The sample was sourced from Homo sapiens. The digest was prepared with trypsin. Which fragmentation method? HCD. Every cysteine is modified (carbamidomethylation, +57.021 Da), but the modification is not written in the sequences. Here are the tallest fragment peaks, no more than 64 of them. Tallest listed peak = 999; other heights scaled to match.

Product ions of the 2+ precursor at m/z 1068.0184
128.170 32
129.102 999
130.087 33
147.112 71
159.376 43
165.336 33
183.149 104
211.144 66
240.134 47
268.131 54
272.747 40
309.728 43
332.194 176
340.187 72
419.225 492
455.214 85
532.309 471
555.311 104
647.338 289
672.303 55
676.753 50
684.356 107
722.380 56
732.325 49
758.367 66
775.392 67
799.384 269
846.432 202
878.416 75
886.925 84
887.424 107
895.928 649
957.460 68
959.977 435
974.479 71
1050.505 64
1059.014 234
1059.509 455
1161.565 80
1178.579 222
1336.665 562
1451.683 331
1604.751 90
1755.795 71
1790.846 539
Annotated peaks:
y1 +K: 147.11
y3 +GQ: 332.19
y4 +S: 419.23
y5 +I: 532.31
y6 +D: 647.34
y7 +Q: 775.39
y8 +A: 846.43
y9 +Q: 974.48
y11 +GF: 1178.58
y13 +GT: 1336.67
y14 +N(+0.98): 1451.68
y17 +PLE: 1790.85
y17²⁺: 895.93
y18²⁺ +K: 959.98
b5: 555.31
b6 +E: 684.36
b7 +N(+0.98): 799.38
b9 +GT: 957.46
y1-H2O: 129.10
y1-NH3: 130.09
y7-NH3: 758.37
y17-H2O²⁺: 886.93
y17-NH3²⁺: 887.42
b13-NH3²⁺: 672.30
precursor-H2O²⁺: 1059.01
precursor-NH3²⁺: 1059.51
internal PL-CO: 183.15
internal PL: 211.14
internal PLE: 340.19
internal PLEN(+0.98): 455.21
Peptide matches:
* SEKPLEN(+0.98)GTGFQAQDISGQK - 0.99
Modified residues: deamidation on N7
Chemical formula: C90H143N25O35
Share of listed intensity explained: 90%
Protein: E3 SUMO-protein ligase RanBP2 (RANBP2, P49792)
Organism: Homo sapiens
Measured neutral mass: 2134.022 Da